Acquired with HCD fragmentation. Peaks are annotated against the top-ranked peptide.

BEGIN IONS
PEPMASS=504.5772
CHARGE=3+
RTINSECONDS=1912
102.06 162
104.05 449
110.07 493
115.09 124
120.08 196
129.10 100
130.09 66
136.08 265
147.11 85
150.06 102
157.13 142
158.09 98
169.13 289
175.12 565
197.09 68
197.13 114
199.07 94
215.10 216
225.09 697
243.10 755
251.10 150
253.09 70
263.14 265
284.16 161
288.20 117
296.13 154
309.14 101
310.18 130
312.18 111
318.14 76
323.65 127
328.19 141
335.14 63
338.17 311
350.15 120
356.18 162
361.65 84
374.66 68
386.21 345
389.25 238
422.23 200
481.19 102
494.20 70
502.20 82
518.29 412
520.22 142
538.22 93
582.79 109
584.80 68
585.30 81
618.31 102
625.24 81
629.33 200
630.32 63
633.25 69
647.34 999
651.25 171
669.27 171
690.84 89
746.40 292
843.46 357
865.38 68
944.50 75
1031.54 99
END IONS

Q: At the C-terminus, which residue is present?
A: R = arginine.

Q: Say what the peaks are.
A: 175.12 y1; 288.20 y2; 389.25 y3; 518.29 y4; 647.34 y5; 746.40 y6; 843.46 y7; 422.23 y7++; 944.50 y8; 1031.54 y9; 584.80 y10++; 690.84 y12++; 481.19 b4; 669.27 b6; 335.14 b6++; 865.38 b8; 158.09 y1-NH3; 629.33 y5-H2O; 651.25 b6-H2O; 374.66 b7-H2O++; 169.13 int PV-CO; 197.13 int PV; 253.09 int DH; 350.15 int PDH; 538.22 int PDHST; 102.06 immonium E; 104.05 immonium M; 110.07 immonium H; 585.30 y10++ iso1

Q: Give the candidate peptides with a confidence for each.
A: MPDHSTPVEETLR
Match probability: 0.99

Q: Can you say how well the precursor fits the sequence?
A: The calculated m/z comes out at 504.5768, for an error of +0.8 ppm.